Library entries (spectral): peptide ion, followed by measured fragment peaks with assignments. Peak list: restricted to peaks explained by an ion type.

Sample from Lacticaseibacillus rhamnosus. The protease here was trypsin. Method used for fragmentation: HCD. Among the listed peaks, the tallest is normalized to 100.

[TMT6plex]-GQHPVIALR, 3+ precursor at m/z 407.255
415.250 ... 100.0 b2
472.324 ... 94.6 y4
110.071 ... 79.2 imm H
169.133 ... 71.7 PV-CO internal
552.309 ... 67.8 b3
524.314 ... 53.0 a3
668.445 ... 51.1 y6
571.393 ... 48.7 y5
197.128 ... 31.5 PV internal
175.119 ... 30.4 y1
387.255 ... 29.8 a2
276.658 ... 23.3 b3 2+
359.240 ... 20.7 y3
334.726 ... 18.4 y6 2+
287.192 ... 15.6 b1
271.176 ... 10.2 y2-NH3
374.719 ... 8.0 b5 2+
230.170 ... 6.8 whole tag
185.129 ... 6.7 IA internal
342.214 ... 6.6 y3-NH3
158.092 ... 6.6 y1-NH3
325.185 ... 5.9 b4 2+
381.249 ... 5.7 PVIA internal
310.213 ... 5.5 PVI internal
455.294 ... 4.9 y4-NH3
466.779 ... 3.8 b7 2+
157.134 ... 3.4 IA-CO internal
431.261 ... 3.1 b6 2+
651.420 ... 2.6 y6-NH3
284.197 ... 2.5 VIA internal
288.203 ... 2.1 y2
213.159 ... 2.0 VI internal
Match confidence: 99%

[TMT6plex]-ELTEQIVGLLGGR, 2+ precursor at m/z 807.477
359.214 ... 100.0 b1
1255.746 ... 84.6 y12
830.446 ... 75.9 b5
230.170 ... 72.3 whole tag
1142.652 ... 71.4 y11
798.471 ... 71.2 precursor-H2O 2+
1042.608 ... 57.9 b7
912.567 ... 56.4 y9
943.530 ... 56.2 b6
472.298 ... 42.8 b2
331.218 ... 40.0 a1
572.351 ... 37.6 y6
1099.618 ... 36.7 b8
175.119 ... 34.8 y1
1212.702 ... 34.4 b9
1041.600 ... 31.2 y10
702.391 ... 28.0 b4
671.419 ... 23.1 y7
402.247 ... 21.6 y4
158.092 ... 21.0 y1-NH3
289.162 ... 20.5 y3
272.135 ... 19.9 y3-NH3
674.388 ... 17.3 a4
555.326 ... 16.4 b3-H2O
385.220 ... 15.4 y4-NH3
Match confidence: 99%

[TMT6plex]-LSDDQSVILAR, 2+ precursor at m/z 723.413
175.119 ... 100.0 y1
230.170 ... 87.8 whole tag
786.484 ... 78.8 y7
1103.569 ... 73.3 y10
974.497 ... 63.4 b7
901.510 ... 60.8 y8
660.338 ... 58.6 b4
1087.588 ... 58.2 b8
545.313 ... 49.7 b3
343.254 ... 40.9 b1
875.431 ... 38.4 b6
857.420 ... 35.6 b6-H2O
714.405 ... 33.6 precursor-H2O 2+
315.259 ... 32.8 a1
1200.668 ... 23.7 b9
430.286 ... 16.4 b2
788.403 ... 16.2 b5
229.129 ... 16.2 y2-NH3
342.212 ... 12.9 y3-NH3
1016.540 ... 10.7 y9
946.505 ... 10.4 a7
455.301 ... 9.8 y4-NH3
158.093 ... 8.3 y1-NH3
157.108 ... 7.9 y1-H2O
Match confidence: 99%

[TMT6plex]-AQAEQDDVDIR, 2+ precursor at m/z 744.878
288.203 ... 100.0 y2
1201.554 ... 39.3 b9
987.459 ... 18.2 b7
230.170 ... 13.2 whole tag
175.119 ... 12.8 y1
502.299 ... 11.1 y4
429.267 ... 10.1 b2
629.345 ... 9.0 b4
872.431 ... 8.9 b6
617.325 ... 7.7 y5
301.207 ... 7.1 b1
271.176 ... 5.6 y2-NH3
273.212 ... 4.2 a1
500.303 ... 4.1 b3
757.402 ... 3.8 b5
1184.535 ... 3.1 b9-NH3
1060.497 ... 3.0 y9
1086.531 ... 3.0 b8
601.351 ... 2.8 a4
1188.546 ... 2.8 y10
158.092 ... 2.8 y1-NH3
735.869 ... 2.7 precursor-H2O 2+
860.414 ... 2.3 y7
1171.522 ... 2.3 y10-NH3
Match confidence: 99%